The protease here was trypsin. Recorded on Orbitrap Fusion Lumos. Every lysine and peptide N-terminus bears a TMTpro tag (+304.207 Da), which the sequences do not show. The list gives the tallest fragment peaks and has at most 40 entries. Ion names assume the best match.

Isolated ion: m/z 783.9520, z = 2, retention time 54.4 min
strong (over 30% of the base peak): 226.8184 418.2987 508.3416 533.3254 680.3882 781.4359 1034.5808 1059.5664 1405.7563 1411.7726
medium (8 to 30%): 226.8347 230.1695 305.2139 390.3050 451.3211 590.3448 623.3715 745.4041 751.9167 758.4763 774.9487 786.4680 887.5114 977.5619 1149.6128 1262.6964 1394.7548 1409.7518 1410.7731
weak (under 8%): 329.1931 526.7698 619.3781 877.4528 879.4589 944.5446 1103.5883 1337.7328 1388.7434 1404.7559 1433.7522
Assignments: {"intact tag": 305.2139, "a1": 390.3050, "b1": 418.2987, "y1": 451.3211, "y2": 508.3416, "b2": 533.3254, "b3": 590.3448, "y3": 623.3715, "y4": 680.3882, "a5": 758.4763, "precursor-H2O^2+": 774.9487, "y5": 781.4359, "b5": 786.4680, "b6": 887.5114, "b7": 944.5446, "y7": 977.5619, "y8": 1034.5808, "b8": 1059.5664, "y9": 1149.6128}
Ranking:
- LDGPVTGN[Deamidated]GK | 99%
Modified residues: deamidation on N8
Elemental formula: C56[13C]14H117N13[15N]4O22
Matched intensity: 61%
Cleavages seen: 8 of 9
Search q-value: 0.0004